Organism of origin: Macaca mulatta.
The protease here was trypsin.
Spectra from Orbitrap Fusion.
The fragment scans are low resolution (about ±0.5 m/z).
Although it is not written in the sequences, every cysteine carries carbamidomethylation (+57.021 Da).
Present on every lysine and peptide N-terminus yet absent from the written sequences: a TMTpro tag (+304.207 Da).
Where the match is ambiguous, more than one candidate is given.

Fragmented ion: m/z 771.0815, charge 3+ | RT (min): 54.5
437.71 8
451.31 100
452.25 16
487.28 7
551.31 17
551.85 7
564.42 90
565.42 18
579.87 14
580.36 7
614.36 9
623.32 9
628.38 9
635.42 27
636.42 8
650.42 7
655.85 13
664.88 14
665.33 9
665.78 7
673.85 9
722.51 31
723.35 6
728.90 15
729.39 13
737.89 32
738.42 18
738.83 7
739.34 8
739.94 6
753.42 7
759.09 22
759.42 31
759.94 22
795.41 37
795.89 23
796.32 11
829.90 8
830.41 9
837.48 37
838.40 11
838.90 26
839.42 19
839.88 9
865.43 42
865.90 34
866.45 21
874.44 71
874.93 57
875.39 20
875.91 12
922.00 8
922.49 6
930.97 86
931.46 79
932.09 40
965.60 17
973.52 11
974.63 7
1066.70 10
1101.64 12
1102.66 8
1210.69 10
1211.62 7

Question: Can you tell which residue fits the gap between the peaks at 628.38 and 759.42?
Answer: Measured gap 131.04 versus residue mass 131.04: a match to methionine (M).

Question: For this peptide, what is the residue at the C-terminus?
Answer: Lysine (K)

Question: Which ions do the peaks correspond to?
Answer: [(437.71, "b5^2+"), (451.31, "y1"), (452.25, "y1 M+1"), (487.28, "b6^2+"), (551.31, "b7^2+"), (564.42, "y2"), (565.42, "y2 M+1"), (579.87, "b8^2+"), (614.36, "b9-18^2+"), (623.32, "b9^2+"), (628.38, "b3"), (635.42, "y3"), (636.42, "y3 M+1"), (664.88, "b10-18^2+"), (673.85, "b10^2+"), (722.51, "y4"), (723.35, "y4 M+1"), (728.90, "b11-18^2+"), (737.89, "b11^2+"), (759.42, "b4"), (795.41, "b12^2+"), (829.90, "b13-18^2+"), (837.48, "y5"), (838.40, "y5 M+1"), (838.90, "b13^2+"), (865.43, "b14-18^2+"), (874.44, "b5 or b14^2+"), (922.00, "b15-18^2+"), (930.97, "b15^2+"), (965.60, "y6"), (973.52, "b6"), (974.63, "b6 M+1"), (1066.70, "y7"), (1101.64, "b7"), (1102.66, "b7 M+1"), (1210.69, "y9"), (1211.62, "y9 M+1")]

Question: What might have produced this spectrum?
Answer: SHVMDVQGSTQDSAIK, probability 0.99